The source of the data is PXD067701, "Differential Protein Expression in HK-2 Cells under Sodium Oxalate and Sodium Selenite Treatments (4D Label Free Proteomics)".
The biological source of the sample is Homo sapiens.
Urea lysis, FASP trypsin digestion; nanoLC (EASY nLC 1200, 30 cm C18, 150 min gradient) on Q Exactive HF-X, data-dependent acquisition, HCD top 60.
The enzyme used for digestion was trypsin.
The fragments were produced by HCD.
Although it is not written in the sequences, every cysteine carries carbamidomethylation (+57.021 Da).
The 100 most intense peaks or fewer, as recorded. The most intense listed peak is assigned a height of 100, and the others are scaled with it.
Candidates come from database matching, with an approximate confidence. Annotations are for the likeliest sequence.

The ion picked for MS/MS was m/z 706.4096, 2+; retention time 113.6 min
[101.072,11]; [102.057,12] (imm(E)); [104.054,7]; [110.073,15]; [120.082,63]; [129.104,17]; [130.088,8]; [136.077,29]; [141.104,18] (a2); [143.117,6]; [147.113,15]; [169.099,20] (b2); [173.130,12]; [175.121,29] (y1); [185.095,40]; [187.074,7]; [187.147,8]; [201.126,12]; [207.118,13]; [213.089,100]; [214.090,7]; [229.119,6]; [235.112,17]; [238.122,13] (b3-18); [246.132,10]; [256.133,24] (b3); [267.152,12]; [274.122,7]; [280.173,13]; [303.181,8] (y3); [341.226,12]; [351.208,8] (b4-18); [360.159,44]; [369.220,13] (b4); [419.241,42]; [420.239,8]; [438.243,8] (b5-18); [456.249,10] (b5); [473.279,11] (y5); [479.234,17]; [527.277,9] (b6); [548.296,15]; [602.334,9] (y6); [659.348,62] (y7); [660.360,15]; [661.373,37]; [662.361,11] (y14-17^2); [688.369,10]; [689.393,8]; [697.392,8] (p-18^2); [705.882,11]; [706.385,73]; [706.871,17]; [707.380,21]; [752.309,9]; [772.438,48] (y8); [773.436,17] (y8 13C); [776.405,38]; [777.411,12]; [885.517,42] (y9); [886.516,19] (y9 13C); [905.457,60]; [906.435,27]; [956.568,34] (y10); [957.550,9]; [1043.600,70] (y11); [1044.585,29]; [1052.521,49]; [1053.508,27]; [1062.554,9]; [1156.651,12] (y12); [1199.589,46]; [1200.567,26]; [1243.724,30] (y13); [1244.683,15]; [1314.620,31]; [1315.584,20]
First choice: APSLSALIGEAVGAR (almost certain, 99%)
Formula: C61H106N18O20; Precursor error: +15.3 ppm; Protein match: Nucleolar protein 56 (NOP56, O00567); Residues: 293-307; Taxon: Homo sapiens; Specificity: one end was not made by the enzyme